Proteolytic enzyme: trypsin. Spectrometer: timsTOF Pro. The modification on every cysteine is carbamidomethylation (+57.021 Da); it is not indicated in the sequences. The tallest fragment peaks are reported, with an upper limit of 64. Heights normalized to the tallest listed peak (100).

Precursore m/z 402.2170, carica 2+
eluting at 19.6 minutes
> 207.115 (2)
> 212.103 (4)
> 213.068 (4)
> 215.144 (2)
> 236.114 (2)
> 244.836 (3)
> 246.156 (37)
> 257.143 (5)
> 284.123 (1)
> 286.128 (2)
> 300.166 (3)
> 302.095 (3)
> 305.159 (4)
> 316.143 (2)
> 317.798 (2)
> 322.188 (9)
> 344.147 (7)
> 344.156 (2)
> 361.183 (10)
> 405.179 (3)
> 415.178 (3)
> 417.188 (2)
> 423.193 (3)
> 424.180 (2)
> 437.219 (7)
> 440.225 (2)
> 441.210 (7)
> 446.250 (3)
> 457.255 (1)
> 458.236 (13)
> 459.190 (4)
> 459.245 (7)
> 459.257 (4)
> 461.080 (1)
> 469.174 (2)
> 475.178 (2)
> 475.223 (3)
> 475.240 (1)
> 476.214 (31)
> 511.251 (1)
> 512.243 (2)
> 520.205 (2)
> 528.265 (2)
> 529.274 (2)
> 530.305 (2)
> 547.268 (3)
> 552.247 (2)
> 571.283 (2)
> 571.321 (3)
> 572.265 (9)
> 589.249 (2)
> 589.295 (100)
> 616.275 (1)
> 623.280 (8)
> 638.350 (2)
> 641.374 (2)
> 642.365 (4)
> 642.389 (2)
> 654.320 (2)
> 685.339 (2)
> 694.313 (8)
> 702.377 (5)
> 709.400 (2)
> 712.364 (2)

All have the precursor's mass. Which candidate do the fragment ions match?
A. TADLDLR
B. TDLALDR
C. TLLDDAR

It is C, TLLDDAR.

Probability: 99%
Interpreted peaks:
- y2, 246.156
- int(LDD), 344.147
- y3-NH3, 344.156
- y3, 361.183
- y4-NH3, 459.190
- y4, 476.214
- y5-H2O, 571.283
- y5-NH3, 572.265
- y5, 589.295
- y6, 702.377